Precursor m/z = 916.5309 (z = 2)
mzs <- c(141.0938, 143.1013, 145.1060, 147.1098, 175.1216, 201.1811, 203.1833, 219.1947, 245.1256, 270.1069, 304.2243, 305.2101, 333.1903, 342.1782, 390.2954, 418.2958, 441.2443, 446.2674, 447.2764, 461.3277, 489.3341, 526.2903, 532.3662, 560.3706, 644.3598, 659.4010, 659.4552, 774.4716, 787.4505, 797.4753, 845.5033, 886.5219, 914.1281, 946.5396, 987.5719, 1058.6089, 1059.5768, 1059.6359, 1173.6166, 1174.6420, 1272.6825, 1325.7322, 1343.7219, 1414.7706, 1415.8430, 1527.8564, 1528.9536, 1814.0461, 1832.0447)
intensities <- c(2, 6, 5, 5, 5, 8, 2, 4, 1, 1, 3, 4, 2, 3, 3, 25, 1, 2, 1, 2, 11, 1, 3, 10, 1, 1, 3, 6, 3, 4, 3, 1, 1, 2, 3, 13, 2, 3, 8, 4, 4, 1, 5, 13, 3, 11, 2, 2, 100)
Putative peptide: (itraq8)-LAAVDATVNQVLASR - 99%
Mods: an iTRAQ 8-plex tag on the N-terminus; Molecular formula: C72[13C]7H138N23[15N]O25; Bonds covered: 11 of 14; Protein match: Protein disulfide-isomerase A6 (PDIA6, Q15084); Observed mass: 1831.047 Da; Stretches of unproven order: N9-V11, A13-S14
Labelled peaks: 1832.0447 is parent | 418.2958 is b1 | 1058.6089 is y10 | 1414.7706 is y14 | 489.3341 is b2 | 560.3706 is b3 | 1173.6166 is y11 | 774.4716 is b5 | 1343.7219 is y13 | 175.1216 is y1 | 305.2101 is tag ion | 1272.6825 is y12 | 987.5719 is y9 | 390.2954 is a1 | 845.5033 is b6 | 342.1782 is internal VNQ | 532.3662 is a3 | 787.4505 is y7 | 946.5396 is b7 | 333.1903 is y3 | 446.2674 is y4 | 441.2443 is internal VNQV | 886.5219 is y8 | 245.1256 is y2-NH3 | 1325.7322 is y13-H2O

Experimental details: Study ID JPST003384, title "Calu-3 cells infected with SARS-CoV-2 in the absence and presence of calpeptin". Sample source (organism): Homo sapiens. The peptides come from proteins digested with trypsin. Instrument: TripleTOF 5600.